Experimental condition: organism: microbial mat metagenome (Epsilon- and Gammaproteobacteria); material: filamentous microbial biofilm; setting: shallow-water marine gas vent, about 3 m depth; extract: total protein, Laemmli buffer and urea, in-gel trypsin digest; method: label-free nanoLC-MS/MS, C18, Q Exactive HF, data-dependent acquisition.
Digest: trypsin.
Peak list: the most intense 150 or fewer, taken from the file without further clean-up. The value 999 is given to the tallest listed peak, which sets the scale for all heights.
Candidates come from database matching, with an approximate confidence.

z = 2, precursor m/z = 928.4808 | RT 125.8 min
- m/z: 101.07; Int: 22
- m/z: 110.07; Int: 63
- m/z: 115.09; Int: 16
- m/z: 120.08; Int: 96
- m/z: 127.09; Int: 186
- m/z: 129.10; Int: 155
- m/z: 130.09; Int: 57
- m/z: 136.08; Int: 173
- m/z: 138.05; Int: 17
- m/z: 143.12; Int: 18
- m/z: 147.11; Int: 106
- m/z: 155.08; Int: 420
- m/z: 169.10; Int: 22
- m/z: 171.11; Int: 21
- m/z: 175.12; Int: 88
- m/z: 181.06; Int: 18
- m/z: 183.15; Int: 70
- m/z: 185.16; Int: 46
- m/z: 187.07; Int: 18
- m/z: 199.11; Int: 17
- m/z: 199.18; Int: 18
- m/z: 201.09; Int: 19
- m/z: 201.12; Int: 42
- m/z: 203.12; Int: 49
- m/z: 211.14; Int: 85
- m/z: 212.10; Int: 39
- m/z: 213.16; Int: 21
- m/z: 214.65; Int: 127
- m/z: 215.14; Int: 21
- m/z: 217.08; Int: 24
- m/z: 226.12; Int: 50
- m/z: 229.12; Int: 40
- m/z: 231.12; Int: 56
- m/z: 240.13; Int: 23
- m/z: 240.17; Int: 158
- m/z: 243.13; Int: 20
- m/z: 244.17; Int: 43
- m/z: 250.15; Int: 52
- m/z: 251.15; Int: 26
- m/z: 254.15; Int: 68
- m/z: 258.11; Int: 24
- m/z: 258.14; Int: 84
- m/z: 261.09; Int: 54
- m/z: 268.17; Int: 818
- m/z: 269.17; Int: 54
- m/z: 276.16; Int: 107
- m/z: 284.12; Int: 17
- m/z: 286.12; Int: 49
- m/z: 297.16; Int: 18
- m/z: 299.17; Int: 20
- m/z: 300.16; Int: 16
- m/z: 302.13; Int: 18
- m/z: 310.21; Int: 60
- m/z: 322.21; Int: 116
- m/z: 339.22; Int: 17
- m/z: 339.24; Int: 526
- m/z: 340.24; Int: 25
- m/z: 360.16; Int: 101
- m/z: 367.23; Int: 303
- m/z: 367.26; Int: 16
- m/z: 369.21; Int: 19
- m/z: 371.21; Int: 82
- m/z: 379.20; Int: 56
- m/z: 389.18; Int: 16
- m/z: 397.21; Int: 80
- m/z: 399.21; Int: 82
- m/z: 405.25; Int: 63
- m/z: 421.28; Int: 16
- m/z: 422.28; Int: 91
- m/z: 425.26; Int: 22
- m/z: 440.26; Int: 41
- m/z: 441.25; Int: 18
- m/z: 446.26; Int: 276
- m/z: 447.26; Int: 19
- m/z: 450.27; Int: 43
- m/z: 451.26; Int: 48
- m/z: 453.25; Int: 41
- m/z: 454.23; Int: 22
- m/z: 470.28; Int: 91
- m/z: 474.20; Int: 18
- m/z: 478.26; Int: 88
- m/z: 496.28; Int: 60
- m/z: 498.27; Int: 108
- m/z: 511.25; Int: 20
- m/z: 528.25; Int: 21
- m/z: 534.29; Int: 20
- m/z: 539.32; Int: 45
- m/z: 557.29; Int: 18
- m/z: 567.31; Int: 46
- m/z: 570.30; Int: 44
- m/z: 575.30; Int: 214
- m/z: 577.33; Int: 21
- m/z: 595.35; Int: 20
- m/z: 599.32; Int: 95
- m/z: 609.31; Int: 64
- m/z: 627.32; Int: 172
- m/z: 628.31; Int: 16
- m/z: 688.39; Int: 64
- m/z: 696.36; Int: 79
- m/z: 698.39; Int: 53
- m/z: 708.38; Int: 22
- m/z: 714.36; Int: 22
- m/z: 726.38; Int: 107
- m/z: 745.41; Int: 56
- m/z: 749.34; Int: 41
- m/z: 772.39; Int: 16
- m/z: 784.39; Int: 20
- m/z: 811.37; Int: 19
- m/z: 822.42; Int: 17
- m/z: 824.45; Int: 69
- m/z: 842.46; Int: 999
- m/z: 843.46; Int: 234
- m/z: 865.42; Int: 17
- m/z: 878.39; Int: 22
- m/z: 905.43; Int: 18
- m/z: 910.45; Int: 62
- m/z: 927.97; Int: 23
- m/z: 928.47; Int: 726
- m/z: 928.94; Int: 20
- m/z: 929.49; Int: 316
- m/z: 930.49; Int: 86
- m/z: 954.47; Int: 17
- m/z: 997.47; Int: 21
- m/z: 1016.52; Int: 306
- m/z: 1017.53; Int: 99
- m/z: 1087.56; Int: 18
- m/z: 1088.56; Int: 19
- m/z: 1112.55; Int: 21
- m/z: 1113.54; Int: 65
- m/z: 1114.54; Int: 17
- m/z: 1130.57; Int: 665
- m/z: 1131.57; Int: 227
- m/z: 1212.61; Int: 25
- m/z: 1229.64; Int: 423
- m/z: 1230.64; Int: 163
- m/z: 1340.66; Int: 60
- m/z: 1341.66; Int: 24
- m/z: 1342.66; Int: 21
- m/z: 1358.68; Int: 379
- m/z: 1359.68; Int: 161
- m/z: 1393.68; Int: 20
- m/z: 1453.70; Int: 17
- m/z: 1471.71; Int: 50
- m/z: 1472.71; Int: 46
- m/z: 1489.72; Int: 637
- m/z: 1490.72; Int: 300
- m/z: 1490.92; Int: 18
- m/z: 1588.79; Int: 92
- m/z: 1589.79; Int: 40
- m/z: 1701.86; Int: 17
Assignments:
ion	m/z
y1+ +K	147.11
y2+ +E	276.16
y4+ +GI	446.26
y5+ +E	575.30
y6+ +L	688.39
y7+ +G	745.41
y8+ +P	842.46
y10+ +SS	1016.52
y11+ +N	1130.57
y12+ +V	1229.64
y13+ +E	1358.68
y14+ +M	1489.72
y15+ +V	1588.79
y16+ +L	1701.86
b2+ +GP	155.08
b3+ +L	268.17
b4+ +V	367.23
b5+ +M	498.27
b6+ +E	627.32
b7+ +V	726.38
y1-H2O+	129.10
y1-NH3+	130.09
y2-H2O+	258.14
y5-H2O+	557.29
y8-H2O+	824.45
y11-NH3+	1113.54
y12-NH3+	1212.61
y13-H2O+	1340.66
y14-H2O+	1471.71
b3-H2O+	250.15
b6-H2O+	609.31
b7-H2O+	708.38
b8-H2O+	822.42
b10-NH3+	997.47
a2+	127.09
a3+	240.17
a4+	339.24
a5+	470.28
a6+	599.32
a7+	698.39
internal GL-CO	143.12
internal GL	171.11
internal PL-CO	183.15
internal LV-CO	185.16
internal EG	187.07
internal EV-CO	201.12
internal VM-CO	203.12
internal PL	211.14
internal LV	213.16
internal LE-CO	215.14
internal EV	229.12
internal VM	231.12
internal LE	243.13
internal ME	261.09
internal GLE	300.16
internal PLV	310.21
internal VME	360.16
internal PGLE	397.21
internal PLVM	441.25
internal PGLEG	454.23
internal MEVN	474.20
internal PGLEGI	567.31
internal PLVME	570.30
b3+ M+1	269.17
a4+ M+1	340.24
y4+ M+1	447.26
y8+ M+1	843.46
y10+ M+1	1017.53
y11-NH3+ M+1	1114.54
y11+ M+1	1131.57
y12+ M+1	1230.64
y13-H2O+ M+1	1341.66
y13-H2O+ M+2	1342.66
y13+ M+1	1359.68
y14-H2O+ M+1	1472.71
y14+ M+1	1490.72
y15+ M+1	1589.79
Sequence: GPLVMEVNSSPGLEGIEK
Confidence in the match: secure
Modified residues: none
Theoretical neutral mass: 1854.9397 Da
Precursor error: +3.9 ppm
Bond coverage: 14 of 17
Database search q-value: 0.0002
Residues the ladder does not order: G1-P2, G15-I16